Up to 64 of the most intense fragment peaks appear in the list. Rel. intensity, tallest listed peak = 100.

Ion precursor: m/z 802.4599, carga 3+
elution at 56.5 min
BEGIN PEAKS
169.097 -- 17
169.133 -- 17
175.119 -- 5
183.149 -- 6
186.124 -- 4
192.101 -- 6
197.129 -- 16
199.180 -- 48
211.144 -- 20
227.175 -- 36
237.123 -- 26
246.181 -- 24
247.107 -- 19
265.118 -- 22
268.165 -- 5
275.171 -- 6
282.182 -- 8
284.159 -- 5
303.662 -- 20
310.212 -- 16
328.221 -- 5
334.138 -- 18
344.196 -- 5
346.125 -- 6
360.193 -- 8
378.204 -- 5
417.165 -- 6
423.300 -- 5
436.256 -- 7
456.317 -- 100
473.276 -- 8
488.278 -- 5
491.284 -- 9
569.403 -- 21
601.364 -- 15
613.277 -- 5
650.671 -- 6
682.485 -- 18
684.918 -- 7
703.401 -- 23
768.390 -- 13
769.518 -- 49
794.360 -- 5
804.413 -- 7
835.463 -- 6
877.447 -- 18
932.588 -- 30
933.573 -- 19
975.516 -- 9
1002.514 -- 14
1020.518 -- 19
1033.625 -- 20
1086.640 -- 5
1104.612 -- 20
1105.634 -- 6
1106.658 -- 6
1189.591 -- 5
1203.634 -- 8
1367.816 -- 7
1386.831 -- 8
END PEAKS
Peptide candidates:
#1 IIYTLTDEAPALATYSLLPIVK (90%)
PTMs: none | Molecular formula: C114H185N23O33 | Calculated mass: 2404.3505 Da | Precursor error: +3.1 ppm | Explained intensity: 64% | Bond coverage: 10 of 21 | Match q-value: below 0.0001 | Neutral mass: 2404.358 Da
What each peak is:
BEGIN PEAKS
169.097 -- 17 [int. AP]
169.133 -- 17 [?]
175.119 -- 5 [?]
183.149 -- 6 [int. LP-CO]
186.124 -- 4 [?]
192.101 -- 6 [?]
197.129 -- 16 [?]
199.180 -- 48 [a2]
211.144 -- 20 [int. LP]
227.175 -- 36 [b2]
237.123 -- 26 [int. YT-CO]
246.181 -- 24 [y2]
247.107 -- 19 [int. YT-H2O]
265.118 -- 22 [int. YT]
268.165 -- 5 [?]
275.171 -- 6 [?]
282.182 -- 8 [int. PAL]
284.159 -- 5 [?]
303.662 -- 20 [?]
310.212 -- 16 [int. PIV]
328.221 -- 5 [?]
334.138 -- 18 [?]
344.196 -- 5 [?]
346.125 -- 6 [int. TDE]
360.193 -- 8 [int. IYT-H2O]
378.204 -- 5 [int. IYT]
417.165 -- 6 [?]
423.300 -- 5 [?]
436.256 -- 7 [?]
456.317 -- 100 [y4]
473.276 -- 8 [b4-H2O]
488.278 -- 5 [?]
491.284 -- 9 [b4]
569.403 -- 21 [y5]
601.364 -- 15 [?]
613.277 -- 5 [?]
650.671 -- 6 [?]
682.485 -- 18 [y6]
684.918 -- 7 [y13-NH3(2+)]
703.401 -- 23 [?]
768.390 -- 13 [?]
769.518 -- 49 [y7]
794.360 -- 5 [?]
804.413 -- 7 [?]
835.463 -- 6 [?]
877.447 -- 18 [?]
932.588 -- 30 [y8]
933.573 -- 19 [?]
975.516 -- 9 [?]
1002.514 -- 14 [b9-H2O]
1020.518 -- 19 [b9]
1033.625 -- 20 [y9]
1086.640 -- 5 [?]
1104.612 -- 20 [?]
1105.634 -- 6 [?]
1106.658 -- 6 [?]
1189.591 -- 5 [?]
1203.634 -- 8 [?]
1367.816 -- 7 [y13-H2O]
1386.831 -- 8 [?]
END PEAKS

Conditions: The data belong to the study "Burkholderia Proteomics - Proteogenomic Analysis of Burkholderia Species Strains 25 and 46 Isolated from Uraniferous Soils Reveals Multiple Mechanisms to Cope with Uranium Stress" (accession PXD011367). This one is from Burkholderia sp. H5.7(2011). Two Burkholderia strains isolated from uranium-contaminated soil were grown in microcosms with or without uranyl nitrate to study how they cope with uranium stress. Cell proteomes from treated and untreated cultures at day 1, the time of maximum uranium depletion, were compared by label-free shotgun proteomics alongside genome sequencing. Conditions of this sample: strain: SRS-46; genome: SAMN08567954; material: cells; treatment: uranyl nitrate; dose: 1000 µM uranium; time: 1 day; medium: 4 M medium with 0.04% yeast extract. Digestion protease: trypsin. Instrument used: Q Exactive.